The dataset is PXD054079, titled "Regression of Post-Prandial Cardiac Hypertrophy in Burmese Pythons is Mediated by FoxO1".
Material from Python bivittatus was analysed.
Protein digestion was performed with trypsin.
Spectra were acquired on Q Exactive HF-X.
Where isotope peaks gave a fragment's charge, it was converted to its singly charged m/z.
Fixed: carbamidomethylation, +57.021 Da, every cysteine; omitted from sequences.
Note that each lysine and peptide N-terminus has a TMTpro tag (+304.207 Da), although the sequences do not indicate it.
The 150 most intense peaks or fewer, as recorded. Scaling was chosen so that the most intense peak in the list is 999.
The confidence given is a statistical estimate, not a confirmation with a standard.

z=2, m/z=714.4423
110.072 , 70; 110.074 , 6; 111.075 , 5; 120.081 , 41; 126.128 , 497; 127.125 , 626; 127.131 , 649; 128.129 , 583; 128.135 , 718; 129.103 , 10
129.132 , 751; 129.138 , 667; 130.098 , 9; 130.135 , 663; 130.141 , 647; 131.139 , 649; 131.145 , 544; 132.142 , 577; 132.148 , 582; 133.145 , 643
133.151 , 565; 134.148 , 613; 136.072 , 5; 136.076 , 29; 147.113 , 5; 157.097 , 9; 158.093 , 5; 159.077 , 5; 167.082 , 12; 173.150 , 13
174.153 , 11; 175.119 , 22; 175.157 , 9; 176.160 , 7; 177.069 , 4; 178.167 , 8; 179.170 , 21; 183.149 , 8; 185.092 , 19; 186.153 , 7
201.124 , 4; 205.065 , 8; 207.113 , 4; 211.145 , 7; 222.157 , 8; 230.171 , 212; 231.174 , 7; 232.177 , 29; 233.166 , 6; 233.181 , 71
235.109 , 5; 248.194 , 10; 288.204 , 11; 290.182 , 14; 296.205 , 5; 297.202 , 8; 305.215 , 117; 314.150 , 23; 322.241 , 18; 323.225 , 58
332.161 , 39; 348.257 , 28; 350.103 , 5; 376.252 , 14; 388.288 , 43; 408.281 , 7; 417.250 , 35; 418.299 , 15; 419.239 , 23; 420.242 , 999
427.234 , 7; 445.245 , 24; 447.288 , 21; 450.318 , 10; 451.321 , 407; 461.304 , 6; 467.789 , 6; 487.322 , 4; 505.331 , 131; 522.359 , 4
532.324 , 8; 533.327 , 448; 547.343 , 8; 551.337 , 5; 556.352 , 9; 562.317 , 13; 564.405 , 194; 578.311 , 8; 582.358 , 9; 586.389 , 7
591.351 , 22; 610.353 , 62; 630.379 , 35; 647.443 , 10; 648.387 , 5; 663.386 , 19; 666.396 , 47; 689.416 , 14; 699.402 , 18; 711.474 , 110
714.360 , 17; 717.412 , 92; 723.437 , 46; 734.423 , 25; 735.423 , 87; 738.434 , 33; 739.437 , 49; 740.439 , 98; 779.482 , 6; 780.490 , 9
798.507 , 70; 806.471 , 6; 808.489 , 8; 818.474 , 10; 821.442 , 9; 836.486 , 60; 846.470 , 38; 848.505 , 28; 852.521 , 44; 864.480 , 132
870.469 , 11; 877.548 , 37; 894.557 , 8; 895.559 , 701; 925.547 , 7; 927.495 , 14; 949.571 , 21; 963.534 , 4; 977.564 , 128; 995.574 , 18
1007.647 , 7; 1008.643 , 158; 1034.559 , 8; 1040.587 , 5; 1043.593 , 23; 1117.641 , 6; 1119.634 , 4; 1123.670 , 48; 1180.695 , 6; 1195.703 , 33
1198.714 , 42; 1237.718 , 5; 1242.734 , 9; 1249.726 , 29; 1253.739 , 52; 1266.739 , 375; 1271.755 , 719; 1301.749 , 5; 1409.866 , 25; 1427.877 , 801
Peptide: DIPSFLK
Probability correct: 0.99
Modifications: only the fixed ones | Elemental formula: C55[13C]14H112N10[15N]4O17 | Mass error: +1.4 ppm | Explained intensity: 83% | Cleavages seen: 6 of 6 | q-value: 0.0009 | Protein: Titin (TTN, A0A9F5I8Y1) | Species: Python bivittatus
Ion assignments:
420.24	b(1)
1427.88	parent
129.13	reporter ion
128.14	reporter ion
895.56	y(5)
129.14	reporter ion
130.14	reporter ion
131.14	reporter ion
127.13	reporter ion
130.14	reporter ion
133.15	reporter ion
127.13	reporter ion
134.15	reporter ion
128.13	reporter ion
132.15	reporter ion
132.14	reporter ion
133.15	reporter ion
131.15	reporter ion
126.13	reporter ion
533.33	b(2)
451.32	y(1)
564.41	y(2)
1008.64	y(6)
864.48	b(5)
505.33	a(2)
977.56	b(6)
305.22	tag ion
711.47	y(3)
717.41	b(4)
798.51	y(4)
836.49	a(5)
120.08	immonium F
332.16	int PSF
846.47	b(5)-H2O
877.55	y(5)-H2O
630.38	b(3)
445.25	int IPSF
314.15	int PSF-H2O
949.57	a(6)
185.09	int PS
699.40	b(4)-H2O
689.42	a(4)
167.08	int PS-H2O
157.10	int PS-CO
780.49	y(4)-H2O
183.15	int IP-CO
211.15	int IP
235.11	int SF
207.11	int SF-CO